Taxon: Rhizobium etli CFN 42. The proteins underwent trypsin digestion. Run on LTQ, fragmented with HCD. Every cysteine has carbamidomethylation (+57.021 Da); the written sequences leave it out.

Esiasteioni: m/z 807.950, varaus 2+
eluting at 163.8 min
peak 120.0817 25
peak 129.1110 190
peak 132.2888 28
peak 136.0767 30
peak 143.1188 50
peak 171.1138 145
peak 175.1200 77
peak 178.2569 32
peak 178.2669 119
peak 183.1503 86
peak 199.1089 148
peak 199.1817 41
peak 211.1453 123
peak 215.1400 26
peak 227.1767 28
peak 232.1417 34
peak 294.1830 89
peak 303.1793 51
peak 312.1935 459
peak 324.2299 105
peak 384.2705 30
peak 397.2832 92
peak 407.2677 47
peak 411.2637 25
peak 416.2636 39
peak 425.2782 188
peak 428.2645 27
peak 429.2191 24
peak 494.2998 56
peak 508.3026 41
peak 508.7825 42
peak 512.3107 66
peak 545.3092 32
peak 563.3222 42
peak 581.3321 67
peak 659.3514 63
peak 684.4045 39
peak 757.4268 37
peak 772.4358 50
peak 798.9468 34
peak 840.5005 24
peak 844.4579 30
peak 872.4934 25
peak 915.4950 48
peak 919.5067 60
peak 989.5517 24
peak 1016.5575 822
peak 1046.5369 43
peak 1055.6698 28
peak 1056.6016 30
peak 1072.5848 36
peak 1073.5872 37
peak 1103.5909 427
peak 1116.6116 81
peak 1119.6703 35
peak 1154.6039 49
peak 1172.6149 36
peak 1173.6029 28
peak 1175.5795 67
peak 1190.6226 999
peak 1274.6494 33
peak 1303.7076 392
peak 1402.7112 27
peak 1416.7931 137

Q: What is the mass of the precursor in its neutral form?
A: 1613.885 Da; that is (m/z − 1.00728) times 2.

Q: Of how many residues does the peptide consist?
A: It contains 15 residues.

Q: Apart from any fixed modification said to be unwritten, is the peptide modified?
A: None to report.

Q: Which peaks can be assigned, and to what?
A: y1 +R = 175.12; y2 +G = 232.14; y3 +A = 303.18; y4 +I = 416.26; y5 +E = 545.31; y6 +N = 659.35; y7 +L = 772.44; y8 +F = 919.51; y9 +P = 1016.56; y9 2+ = 508.78; y10 +S = 1103.59; y11 +S = 1190.62; y12 +L = 1303.71; y13 +L = 1416.79; y14 2+ +P = 757.43; b2 +TP = 199.11; b3 +L = 312.19; b4 +L = 425.28; b5 +S = 512.31; y11-H2O = 1172.61; y11-NH3 = 1173.60; b3-H2O = 294.18; b4-H2O = 407.27; b5-H2O = 494.30; b6-H2O = 581.33; a2 = 171.11; a4 = 397.28; parent-H2O 2+ = 798.95; int(PL-CO) = 183.15; int(LL-CO) = 199.18; int(PL) = 211.15; int(LL) = 227.18; int(PLL) = 324.23; int(PLLS) = 411.26; Imm-F = 120.08

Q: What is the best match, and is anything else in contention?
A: TPLLSSPFLNEIAGR (confidence 0.99)

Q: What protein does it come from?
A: Probable threonine dehydratase protein (RHE_CH03537, Q2K4E3), residues 21 to 35.